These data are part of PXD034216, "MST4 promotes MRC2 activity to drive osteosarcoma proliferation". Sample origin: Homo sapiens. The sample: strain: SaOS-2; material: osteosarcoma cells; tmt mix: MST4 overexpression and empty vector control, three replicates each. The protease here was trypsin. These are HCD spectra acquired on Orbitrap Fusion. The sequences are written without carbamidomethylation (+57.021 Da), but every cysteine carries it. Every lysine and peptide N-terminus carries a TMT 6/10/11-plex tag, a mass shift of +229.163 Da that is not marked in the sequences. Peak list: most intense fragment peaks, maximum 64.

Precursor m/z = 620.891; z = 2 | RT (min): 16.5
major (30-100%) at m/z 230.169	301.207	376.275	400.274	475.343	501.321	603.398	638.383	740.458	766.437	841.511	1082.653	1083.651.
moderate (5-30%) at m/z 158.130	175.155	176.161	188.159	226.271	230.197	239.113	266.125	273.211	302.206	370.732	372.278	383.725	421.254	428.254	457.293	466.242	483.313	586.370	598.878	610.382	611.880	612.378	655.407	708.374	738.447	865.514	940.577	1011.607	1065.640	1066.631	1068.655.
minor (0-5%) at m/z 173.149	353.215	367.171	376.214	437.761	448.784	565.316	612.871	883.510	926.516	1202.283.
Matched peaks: 376.275 -> y1, 475.343 -> y2, 603.398 -> y3, 740.458 -> y4, 370.732 -> y4++, 841.511 -> y5, 421.254 -> y5++, 940.577 -> y6, 301.207 -> b1, 400.274 -> b2, 501.321 -> b3, 638.383 -> b4, 766.437 -> b5, 383.725 -> b5++, 865.514 -> b6, 586.370 -> y3-NH3, 483.313 -> b3-H2O, 273.211 -> a1, 372.278 -> a2, 610.382 -> a4, 738.447 -> a5, 611.880 -> p-H2O++, 612.378 -> p-NH3++, 239.113 -> internal-TH, 266.125 -> internal-HQ, 367.171 -> internal-THQ, 466.242 -> internal-VTHQ, 230.169 -> tag ion
Proposed peptide: AVTHQVK - 0.99
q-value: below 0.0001 | From protein: Zinc finger CCCH domain-containing protein 15 (ZC3H15, Q8WU90) | Location: 45-51 | Neutral mass: 1239.767 Da | Stretches of unproven order: none